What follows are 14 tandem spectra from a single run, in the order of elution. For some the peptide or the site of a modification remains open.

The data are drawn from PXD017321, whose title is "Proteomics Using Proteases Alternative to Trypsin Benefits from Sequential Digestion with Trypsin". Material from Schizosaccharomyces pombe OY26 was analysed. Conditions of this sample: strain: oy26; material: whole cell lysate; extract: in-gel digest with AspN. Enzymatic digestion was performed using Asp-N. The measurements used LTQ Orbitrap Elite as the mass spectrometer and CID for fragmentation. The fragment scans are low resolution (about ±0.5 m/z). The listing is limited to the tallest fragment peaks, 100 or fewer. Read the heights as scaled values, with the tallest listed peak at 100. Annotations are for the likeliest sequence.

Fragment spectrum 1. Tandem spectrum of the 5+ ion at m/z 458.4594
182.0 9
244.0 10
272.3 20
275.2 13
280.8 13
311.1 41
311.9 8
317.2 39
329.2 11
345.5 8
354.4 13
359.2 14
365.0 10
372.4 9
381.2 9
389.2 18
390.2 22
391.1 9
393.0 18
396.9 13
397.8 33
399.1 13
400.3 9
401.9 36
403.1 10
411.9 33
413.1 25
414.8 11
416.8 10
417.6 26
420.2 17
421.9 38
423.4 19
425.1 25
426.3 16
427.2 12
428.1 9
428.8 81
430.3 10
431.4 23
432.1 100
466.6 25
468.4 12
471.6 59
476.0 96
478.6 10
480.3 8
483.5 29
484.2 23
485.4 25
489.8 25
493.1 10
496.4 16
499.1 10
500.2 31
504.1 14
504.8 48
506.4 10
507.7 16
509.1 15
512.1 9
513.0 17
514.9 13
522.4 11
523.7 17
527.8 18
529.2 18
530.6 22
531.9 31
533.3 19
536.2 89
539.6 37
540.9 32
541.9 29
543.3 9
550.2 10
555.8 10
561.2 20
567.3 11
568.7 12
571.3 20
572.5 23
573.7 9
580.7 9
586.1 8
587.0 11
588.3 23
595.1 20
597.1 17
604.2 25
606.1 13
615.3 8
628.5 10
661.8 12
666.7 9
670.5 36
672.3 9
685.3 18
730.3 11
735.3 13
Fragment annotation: y2 at 275.2, b3 at 359.2, y3 at 390.2, y6^2 at 401.9, b7^2 at 411.9, b5 at 571.3, b11^2 at 670.5, b6 at 685.3
Sequence: DSRLVNHFIQEFKRKN[Deamidated]KK [moderate] or DSRLVNHFIQEFKR[Deamidated]KNKK [very low] or DSRLVNHFIQ[Deamidated]EFKRKNKK [very low]

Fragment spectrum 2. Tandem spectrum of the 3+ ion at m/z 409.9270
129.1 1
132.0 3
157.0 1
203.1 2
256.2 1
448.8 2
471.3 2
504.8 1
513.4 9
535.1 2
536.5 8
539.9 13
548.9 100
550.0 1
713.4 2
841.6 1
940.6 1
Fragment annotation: y1 at 132.0, b2 at 157.0, y2 at 203.1, b3 at 256.2, b9^2 at 448.8, b10^2 at 513.4, y10^2 at 536.5, b11-H2O^2 at 539.9, b11^2 at 548.9
Sequence: GVVKGKTLLEAI [high]
Modified residues: none
Calculated monoisotopic mass: 1226.7598 Da
Peptide ends: one end was not made by the enzyme

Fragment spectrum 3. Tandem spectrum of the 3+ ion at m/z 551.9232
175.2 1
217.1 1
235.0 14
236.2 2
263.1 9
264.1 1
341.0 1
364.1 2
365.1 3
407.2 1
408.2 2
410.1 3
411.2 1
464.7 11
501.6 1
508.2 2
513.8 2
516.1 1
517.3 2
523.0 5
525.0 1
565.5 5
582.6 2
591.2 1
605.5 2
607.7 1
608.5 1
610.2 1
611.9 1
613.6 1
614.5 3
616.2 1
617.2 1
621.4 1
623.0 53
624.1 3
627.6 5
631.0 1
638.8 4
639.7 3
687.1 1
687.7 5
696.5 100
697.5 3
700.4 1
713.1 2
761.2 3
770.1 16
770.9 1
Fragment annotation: a2 at 235.0, b2 at 263.1, b3 at 410.1, b3 13C at 411.2, y12^3 at 464.7, y10^2 at 565.5, y11^2 at 623.0, y12^2 at 696.5, y13^2 or b13^2 at 770.1
Sequence: DFFN[Deamidated]GKEPC[Carbamidomethyl]KSINP [very high]
Modified residues: deamidation on N4 and carbamidomethylation on C9
Calculated monoisotopic mass: 1652.7505 Da

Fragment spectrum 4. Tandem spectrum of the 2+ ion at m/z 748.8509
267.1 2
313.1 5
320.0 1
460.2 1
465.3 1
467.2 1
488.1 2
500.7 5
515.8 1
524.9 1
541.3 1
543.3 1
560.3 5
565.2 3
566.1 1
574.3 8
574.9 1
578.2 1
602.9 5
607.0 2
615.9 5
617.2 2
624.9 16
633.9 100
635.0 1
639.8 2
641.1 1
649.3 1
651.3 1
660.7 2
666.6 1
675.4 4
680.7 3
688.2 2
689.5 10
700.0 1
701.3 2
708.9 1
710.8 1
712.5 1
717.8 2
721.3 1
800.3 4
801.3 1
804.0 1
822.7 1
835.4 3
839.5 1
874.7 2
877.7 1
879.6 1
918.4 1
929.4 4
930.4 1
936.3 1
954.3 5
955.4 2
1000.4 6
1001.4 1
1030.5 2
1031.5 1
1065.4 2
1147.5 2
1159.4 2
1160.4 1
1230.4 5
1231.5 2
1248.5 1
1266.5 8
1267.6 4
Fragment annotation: y11-H2O^2 at 624.9, y11^2 at 633.9, b12^2 at 689.5, y8 at 954.3, y8 13C at 955.4, b9 at 1030.5, b9 13C at 1031.5, b10 at 1159.4, b10 13C at 1160.4, b11 at 1230.4, b11 13C at 1231.5, y11 at 1266.5, y11 13C at 1267.6
Sequence: MVPSKPMC[Carbamidomethyl]VEAFT [very high]
Modified residues: carbamidomethylation on C8
Calculated monoisotopic mass: 1495.6873 Da
Peptide ends: one end was not made by the enzyme

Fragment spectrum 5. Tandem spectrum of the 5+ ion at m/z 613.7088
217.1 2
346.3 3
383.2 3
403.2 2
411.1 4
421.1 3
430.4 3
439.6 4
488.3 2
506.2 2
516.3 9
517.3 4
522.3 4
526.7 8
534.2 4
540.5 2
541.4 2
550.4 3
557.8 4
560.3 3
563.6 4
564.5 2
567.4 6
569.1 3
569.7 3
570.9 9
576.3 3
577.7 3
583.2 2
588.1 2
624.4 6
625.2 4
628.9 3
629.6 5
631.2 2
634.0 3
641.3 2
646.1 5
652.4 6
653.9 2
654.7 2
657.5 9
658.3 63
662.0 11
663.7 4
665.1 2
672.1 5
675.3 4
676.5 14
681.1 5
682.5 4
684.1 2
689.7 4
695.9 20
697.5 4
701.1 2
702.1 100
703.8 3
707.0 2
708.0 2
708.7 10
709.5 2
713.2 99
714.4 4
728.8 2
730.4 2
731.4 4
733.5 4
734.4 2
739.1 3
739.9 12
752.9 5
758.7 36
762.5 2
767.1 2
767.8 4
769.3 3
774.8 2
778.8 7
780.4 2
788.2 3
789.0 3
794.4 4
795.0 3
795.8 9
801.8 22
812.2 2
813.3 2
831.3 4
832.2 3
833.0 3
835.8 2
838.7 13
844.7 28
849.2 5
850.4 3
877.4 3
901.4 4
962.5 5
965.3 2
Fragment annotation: b2 at 217.1, b4 at 421.1, y5 at 516.3, b5 at 534.2, y19^3 at 658.3, y20^3 at 702.1, y7 at 730.4, y22^3 at 758.7, b15^2 at 801.8, y24-H2O^3 or y24-NH3^3 at 838.7, y24^3 or b24-H2O^3 at 844.7, b8 at 849.2, b8 13C at 850.4, b9 at 962.5
Sequence: DTFGIEEGLMTTVHATTATQ[Deamidated]KTVDGPSKK [moderate] or DTFGIEEGLMTTVHATTATQKTVDGPSKK at M+1 [very low]

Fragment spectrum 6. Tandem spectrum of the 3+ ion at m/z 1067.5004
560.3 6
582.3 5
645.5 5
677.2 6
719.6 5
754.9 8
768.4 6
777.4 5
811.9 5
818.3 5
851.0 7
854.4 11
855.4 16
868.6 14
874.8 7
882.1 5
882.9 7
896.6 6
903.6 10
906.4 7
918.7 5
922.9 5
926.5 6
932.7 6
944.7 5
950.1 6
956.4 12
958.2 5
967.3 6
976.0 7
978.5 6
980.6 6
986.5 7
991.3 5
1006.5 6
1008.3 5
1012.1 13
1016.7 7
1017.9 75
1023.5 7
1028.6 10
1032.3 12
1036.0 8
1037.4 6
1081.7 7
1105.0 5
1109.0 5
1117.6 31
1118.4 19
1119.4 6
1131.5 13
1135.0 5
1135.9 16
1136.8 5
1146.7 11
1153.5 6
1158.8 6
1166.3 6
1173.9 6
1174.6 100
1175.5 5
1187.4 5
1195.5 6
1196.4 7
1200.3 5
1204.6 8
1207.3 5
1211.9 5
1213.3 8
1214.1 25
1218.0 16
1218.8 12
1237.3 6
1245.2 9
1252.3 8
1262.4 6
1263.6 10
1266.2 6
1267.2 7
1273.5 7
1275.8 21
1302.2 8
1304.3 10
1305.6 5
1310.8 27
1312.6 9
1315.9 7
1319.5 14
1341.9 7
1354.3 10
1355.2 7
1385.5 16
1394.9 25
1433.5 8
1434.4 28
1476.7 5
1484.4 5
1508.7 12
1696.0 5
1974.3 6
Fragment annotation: b5-H2O at 560.3, y5 at 582.3, b6 at 677.2, y8 at 854.4, b26^3 at 956.4, b28-NH3^3 or b28-H2O^3 at 1017.9, b10-H2O at 1028.6, b20^2 at 1117.6, y20^2 at 1135.0, y22^2 at 1213.3, b22^2 at 1218.0, y12-H2O at 1305.6, y24^2 at 1312.6, b27^2 at 1484.4
Sequence: DAPMYVVGVNEEKFNPSEKVISNASC[Carbamidomethyl]TTN [high]
Modified residues: carbamidomethylation on C26
Calculated monoisotopic mass: 3199.4802 Da
Peptide ends: one end was not made by the enzyme

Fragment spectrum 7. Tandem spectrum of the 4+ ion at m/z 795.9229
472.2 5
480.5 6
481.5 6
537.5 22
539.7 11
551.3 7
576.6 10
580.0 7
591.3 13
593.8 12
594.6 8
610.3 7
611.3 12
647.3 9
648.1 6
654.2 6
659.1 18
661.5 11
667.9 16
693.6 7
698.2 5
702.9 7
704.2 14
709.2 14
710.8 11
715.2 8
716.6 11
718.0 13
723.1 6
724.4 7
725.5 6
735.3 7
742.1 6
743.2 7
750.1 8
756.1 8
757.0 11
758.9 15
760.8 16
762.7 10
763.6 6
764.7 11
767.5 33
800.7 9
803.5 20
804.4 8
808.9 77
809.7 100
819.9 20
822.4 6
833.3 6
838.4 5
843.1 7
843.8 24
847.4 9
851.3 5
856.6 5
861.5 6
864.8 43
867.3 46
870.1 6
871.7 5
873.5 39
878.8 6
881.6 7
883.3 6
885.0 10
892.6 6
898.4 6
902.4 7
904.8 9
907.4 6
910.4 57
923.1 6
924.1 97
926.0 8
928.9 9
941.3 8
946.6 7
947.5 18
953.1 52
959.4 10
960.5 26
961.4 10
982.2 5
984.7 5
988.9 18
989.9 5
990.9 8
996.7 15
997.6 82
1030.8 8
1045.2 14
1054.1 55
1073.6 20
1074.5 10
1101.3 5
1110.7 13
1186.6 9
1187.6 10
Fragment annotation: b9^2 at 537.5, y4 or b5 at 591.3, b10^2 at 593.8, b12^2 at 718.0, y13^2 at 760.8, y6 at 803.5, y6 13C at 804.4, y14^2 at 808.9, b7 at 847.4, y15^2 at 873.5, y7 at 902.4, y16^2 at 924.1, y8 at 959.4, b8 at 960.5, b8 13C at 961.4, y17^2 at 997.6, y18^2 at 1054.1, b9 at 1073.6, b9 13C at 1074.5, y19^2 at 1110.7, b10 at 1186.6
Sequence: DPSYKQQILIFTQ[Deamidated]PLIGNYGVPDC[Carbamidomethyl]KKR at M+1 [low] or DPSYKQQILIFTQPLIGN[Deamidated]YGVPDC[Carbamidomethyl]KKR at M+1 [low]

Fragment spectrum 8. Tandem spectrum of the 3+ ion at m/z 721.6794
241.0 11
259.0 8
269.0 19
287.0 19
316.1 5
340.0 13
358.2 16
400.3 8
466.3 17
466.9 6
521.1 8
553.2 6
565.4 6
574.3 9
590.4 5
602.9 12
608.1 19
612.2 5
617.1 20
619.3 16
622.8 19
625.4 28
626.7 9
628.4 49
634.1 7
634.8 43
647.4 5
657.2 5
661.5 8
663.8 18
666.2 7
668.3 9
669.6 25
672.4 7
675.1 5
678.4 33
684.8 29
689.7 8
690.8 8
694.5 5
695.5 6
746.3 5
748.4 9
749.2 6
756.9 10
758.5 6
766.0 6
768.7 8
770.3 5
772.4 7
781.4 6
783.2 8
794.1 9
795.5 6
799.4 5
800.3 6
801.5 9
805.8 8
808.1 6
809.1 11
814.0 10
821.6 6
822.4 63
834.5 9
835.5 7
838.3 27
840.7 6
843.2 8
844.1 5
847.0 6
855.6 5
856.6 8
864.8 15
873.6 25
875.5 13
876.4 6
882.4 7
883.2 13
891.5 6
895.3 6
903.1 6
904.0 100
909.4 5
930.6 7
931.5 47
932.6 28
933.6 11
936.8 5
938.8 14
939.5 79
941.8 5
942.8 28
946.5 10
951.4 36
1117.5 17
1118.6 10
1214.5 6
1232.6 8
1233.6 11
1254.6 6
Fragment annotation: a2 at 259.0, b2-H2O at 269.0, b2 at 287.0, b3-H2O at 340.0, b3 at 358.2, y3 at 400.3, y8^2 at 466.3, b4 at 521.1, y5 at 574.3, y15^3 at 602.9, b10^2 at 617.1, b5 at 668.3, y17^3 at 669.6, b17^3 at 678.4, y12^2 at 684.8, y13^2 at 748.4, b13^2 at 795.5, y14^2 at 822.4, y7 at 834.5, b15-H2O^2 at 873.6, b15^2 at 882.4, b7-H2O at 891.5, b7 at 909.4, y8 at 931.5, y8 13C at 932.6, b16^2 at 951.4, y10 at 1117.5, y10 13C at 1118.6, b10-H2O at 1214.5, b10 at 1232.6, y11 at 1254.6
Sequence: [Acetyl]-DEAYFKIHGEPLFSSHML [moderate]

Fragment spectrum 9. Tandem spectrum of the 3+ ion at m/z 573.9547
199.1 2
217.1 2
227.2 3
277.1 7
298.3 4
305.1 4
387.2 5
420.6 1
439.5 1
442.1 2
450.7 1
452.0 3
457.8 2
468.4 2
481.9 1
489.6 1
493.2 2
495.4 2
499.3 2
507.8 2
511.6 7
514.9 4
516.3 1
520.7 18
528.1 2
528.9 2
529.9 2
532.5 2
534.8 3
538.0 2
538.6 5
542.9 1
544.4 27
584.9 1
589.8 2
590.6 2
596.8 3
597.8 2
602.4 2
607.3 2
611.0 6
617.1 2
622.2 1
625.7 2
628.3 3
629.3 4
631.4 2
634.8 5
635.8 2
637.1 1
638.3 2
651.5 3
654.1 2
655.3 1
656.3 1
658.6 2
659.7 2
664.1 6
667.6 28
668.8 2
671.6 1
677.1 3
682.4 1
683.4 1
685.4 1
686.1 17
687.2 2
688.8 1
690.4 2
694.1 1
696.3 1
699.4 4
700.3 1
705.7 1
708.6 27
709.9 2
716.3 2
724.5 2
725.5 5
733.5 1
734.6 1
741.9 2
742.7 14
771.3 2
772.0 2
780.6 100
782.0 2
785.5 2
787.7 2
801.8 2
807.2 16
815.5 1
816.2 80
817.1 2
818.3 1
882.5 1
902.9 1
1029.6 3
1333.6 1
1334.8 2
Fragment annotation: a2 at 277.1, b2 at 305.1, y4 at 387.2, b13^3 at 520.7, b14^3 at 544.4, b10^2 at 611.0, y12^2 at 634.8, b11^2 at 667.6, y13^2 at 708.6, b13^2 at 780.6, b14-H2O^2 at 807.2, b14^2 at 816.2
Sequence: [Delta:H(2)C(2)]-DYFGAHTFRVLPEAA [high]
Modified residues: an acetaldehyde adduct on the N-terminus
Calculated monoisotopic mass: 1718.8417 Da

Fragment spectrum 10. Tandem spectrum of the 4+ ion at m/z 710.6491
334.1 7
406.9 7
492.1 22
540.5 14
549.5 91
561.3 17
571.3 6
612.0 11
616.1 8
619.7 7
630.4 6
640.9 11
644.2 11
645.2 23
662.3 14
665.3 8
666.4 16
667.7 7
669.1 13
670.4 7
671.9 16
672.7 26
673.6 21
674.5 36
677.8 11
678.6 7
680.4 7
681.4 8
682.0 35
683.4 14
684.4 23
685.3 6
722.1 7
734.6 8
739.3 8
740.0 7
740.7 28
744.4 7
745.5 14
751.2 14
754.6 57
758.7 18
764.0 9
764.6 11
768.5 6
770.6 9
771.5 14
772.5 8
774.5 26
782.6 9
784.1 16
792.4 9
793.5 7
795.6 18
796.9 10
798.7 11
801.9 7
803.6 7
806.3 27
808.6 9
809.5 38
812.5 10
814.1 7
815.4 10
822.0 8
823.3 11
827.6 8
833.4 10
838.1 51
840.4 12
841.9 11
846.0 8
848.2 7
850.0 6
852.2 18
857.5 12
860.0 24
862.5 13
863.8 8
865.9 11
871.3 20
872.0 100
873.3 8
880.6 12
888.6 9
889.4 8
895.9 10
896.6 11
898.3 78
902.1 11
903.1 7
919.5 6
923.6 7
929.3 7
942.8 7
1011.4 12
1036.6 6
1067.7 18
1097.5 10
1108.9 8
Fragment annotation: b10^2 at 549.5, b12^2 at 662.3, b19^3 at 674.5, b13-H2O^2 at 682.0, b7 at 754.6, y14^2 at 758.7, y22^3 at 809.5, y15^2 at 823.3, y17^2 at 929.3, b10 at 1097.5
Sequence: DGLKLAREVDPEGLRTIGVLTKVDLM at M+1 [very high]
Modified residues: none
Calculated monoisotopic mass: 2837.5685 Da

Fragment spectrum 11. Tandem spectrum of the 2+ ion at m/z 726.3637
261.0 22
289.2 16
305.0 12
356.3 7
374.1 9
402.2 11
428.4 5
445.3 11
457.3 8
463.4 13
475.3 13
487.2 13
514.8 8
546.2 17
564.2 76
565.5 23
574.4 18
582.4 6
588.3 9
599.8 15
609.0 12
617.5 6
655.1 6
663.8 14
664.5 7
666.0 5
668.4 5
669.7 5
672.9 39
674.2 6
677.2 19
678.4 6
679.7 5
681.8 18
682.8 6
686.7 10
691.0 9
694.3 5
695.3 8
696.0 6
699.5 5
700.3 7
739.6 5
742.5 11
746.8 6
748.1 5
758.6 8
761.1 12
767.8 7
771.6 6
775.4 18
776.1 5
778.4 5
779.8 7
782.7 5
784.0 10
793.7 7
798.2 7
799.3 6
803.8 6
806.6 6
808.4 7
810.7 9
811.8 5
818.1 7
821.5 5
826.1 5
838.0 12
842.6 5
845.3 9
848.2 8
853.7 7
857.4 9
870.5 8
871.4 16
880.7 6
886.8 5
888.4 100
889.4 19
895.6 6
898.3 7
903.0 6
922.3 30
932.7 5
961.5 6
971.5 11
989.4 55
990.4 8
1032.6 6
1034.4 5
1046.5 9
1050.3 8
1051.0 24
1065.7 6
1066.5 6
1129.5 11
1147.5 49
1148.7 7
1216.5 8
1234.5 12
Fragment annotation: a2 at 261.0, b2 at 289.2, y3 at 305.0, a3 at 374.1, b3 at 402.2, y6-H2O at 546.2, y6 at 564.2, b10^2 at 574.4, b12-H2O^2 at 672.9, y7 at 677.2, b12^2 at 681.8, b6 at 775.4, y8 at 808.4, b7-NH3 at 871.4, b7 at 888.4, b7 13C at 889.4, y9 at 922.3, b8-H2O at 971.5, b8 at 989.4, b8 13C at 990.4, b9 at 1046.5, b10-H2O at 1129.5, b10 at 1147.5, b10 13C at 1148.7, b11-H2O at 1216.5, b11 at 1234.5
Sequence: [Delta:H(2)C(2)]-DFIKNMITGTSQA [high]
Modified residues: an acetaldehyde adduct on the N-terminus
Calculated monoisotopic mass: 1450.7126 Da

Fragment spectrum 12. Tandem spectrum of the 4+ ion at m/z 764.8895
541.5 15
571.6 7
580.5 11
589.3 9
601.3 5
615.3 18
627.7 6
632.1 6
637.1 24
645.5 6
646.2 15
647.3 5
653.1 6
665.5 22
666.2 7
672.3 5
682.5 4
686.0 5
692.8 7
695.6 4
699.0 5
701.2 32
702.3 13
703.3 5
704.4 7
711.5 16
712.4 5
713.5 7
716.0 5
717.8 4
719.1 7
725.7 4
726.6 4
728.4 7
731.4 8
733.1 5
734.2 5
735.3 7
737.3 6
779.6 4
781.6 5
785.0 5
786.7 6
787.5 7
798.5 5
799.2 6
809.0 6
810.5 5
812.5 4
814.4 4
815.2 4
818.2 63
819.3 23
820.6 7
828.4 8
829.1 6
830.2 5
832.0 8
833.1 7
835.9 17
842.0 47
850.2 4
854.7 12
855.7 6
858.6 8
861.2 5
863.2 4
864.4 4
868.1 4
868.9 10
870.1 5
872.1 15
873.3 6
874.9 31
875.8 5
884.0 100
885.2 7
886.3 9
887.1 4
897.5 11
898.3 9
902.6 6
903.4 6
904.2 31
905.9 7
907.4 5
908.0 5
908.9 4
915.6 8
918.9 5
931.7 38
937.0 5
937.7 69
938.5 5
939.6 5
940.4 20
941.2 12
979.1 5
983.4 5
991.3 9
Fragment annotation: y9^2 at 541.5, b10^2 or y15^3 at 589.3, y11^2 at 665.5, y12^2 at 701.2, b12^2 at 711.5, y6 at 713.5, y14^2 at 818.2, y16^2 at 940.4
Sequence: DMTSVEERQTLMFSATFPRDIQLLAR at M+1 [high]
Modified residues: none
Calculated monoisotopic mass: 3054.5267 Da

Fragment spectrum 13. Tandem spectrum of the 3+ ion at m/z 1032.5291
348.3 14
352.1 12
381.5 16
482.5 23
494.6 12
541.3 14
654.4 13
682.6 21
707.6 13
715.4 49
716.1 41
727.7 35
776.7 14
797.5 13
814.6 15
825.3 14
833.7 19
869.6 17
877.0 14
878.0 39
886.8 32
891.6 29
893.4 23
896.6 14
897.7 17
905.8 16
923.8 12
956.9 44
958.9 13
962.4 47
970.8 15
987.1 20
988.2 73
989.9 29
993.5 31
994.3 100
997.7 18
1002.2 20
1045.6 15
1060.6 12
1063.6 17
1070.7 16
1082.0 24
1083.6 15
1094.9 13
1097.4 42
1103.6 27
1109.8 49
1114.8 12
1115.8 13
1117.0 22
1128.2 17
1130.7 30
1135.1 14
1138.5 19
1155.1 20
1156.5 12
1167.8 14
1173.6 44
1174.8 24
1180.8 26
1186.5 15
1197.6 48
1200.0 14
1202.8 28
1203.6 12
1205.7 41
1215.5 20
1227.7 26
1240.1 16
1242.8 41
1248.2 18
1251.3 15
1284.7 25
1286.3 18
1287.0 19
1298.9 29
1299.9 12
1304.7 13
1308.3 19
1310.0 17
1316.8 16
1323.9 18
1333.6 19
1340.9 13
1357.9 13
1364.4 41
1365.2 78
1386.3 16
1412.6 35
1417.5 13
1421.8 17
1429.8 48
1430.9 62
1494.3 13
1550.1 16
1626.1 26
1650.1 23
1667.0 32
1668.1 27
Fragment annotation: y4 at 482.5, b5 at 541.3, y6 at 682.6, b13^2 at 715.4, y7 at 797.5, b8 at 869.6, b17^2 at 905.8, y26^3 at 956.9, b18^2 at 962.4, y19^2 at 1070.7, b10 at 1103.6, y10 at 1173.6, b11 at 1202.8, b11 13C at 1203.6, b23^2 at 1251.3, b12 at 1316.8, b25^2 at 1364.4, b13 at 1429.8, b15 at 1626.1, y15 at 1667.0, y15 13C at 1668.1
Sequence: [Acetyl]-DAQAIKEASFVNIPVIALC[Carbamidomethyl]DTDSILNHV [low]

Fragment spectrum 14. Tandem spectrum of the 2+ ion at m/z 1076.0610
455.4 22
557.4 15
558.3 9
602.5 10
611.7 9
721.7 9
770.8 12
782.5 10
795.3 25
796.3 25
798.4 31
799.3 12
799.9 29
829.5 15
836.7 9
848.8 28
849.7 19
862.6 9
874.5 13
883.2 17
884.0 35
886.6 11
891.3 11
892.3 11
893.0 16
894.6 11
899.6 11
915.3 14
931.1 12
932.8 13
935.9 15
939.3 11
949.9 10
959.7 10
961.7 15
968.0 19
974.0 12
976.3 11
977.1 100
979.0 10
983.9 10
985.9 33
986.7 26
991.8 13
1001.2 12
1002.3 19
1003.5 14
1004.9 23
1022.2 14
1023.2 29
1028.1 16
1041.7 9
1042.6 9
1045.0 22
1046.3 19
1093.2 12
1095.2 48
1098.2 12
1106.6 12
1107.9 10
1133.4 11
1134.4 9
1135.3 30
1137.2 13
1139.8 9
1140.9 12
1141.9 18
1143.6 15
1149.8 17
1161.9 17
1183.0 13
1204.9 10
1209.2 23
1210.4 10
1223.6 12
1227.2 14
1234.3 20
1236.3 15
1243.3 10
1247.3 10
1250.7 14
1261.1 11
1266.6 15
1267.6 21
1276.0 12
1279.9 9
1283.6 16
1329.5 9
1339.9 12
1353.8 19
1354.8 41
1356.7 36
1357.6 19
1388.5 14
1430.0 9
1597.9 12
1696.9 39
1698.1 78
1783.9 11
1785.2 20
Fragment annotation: y3 at 455.4, b6 at 557.4, y6 at 795.3, b8 at 798.4, b8 13C at 799.3, y15^2 at 883.2, y7 at 894.6, b18^2 at 985.9, y8 at 1041.7, y10 at 1266.6, y11 at 1353.8, b13 at 1356.7, b13 13C at 1357.6, b15 at 1597.9, b16 at 1696.9, b17 at 1783.9
Sequence: [Acetyl]-DASAGIQLSPQFVKLVSWY [high]
Modified residues: acetylation on the N-terminus
Calculated monoisotopic mass: 2150.1048 Da